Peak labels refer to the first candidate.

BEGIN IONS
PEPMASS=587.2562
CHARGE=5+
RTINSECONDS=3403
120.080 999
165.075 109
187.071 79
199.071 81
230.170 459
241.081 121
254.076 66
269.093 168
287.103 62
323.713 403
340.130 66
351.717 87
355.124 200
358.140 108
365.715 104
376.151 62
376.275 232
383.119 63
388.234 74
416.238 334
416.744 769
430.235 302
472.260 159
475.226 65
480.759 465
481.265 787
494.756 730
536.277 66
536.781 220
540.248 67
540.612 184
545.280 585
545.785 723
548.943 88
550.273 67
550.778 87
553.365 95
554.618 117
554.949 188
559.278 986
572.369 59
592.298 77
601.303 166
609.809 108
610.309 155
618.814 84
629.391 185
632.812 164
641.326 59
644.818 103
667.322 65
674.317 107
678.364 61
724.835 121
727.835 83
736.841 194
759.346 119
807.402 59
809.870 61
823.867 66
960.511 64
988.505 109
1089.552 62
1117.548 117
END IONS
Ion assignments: 120.080 (imm(F)) | 187.071 (internal-EG) | 230.170 (intact tag) | 323.713 (y4++) | 365.715 (b4++) | 376.275 (y1) | 388.234 (y5++) | 416.744 (y6++) | 430.235 (b5++) | 472.260 (y7-H2O++) | 481.265 (y7++) | 494.756 (b6++) | 536.781 (y8-H2O++) | 545.785 (y8++) | 550.273 (b7-H2O++) | 550.778 (b7-H2O++ 13C) | 553.365 (b3-NH3) | 559.278 (b7++) | 572.369 (y3-NH3) | 601.303 (y9-H2O++) | 610.309 (y9++) | 629.391 (y4-NH3) | 632.812 (b8++) | 644.818 (y10-H3PO4++) | 667.322 (b9-H3PO4++) | 724.835 (b10-H3PO4++) | 960.511 (a6) | 988.505 (b6) | 1089.552 (a7) | 1117.548 (b7)
Proposed peptide: (+229.16)-RIAC(+57.02)EEEFS(+79.97)DS(+79.97)EEEGEGGRK(+229.16)
Match confidence: almost certain
Share of listed intensity explained: 66%
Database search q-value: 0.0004
Protein match: Histone deacetylase 1 (HDAC1, Q13547)
Stretches of unproven order: R1-C4, S9-S11, G17-R19

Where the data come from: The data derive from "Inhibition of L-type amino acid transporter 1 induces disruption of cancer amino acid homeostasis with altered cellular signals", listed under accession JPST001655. The sample was sourced from Homo sapiens. Sample details: material: biliary tract cancer cells; strain: KKU-100; time: 15 min; extract: Fe(III)-IMAC phosphopeptide enrichment. The digestion used trypsin. Instrument of acquisition: Q Exactive.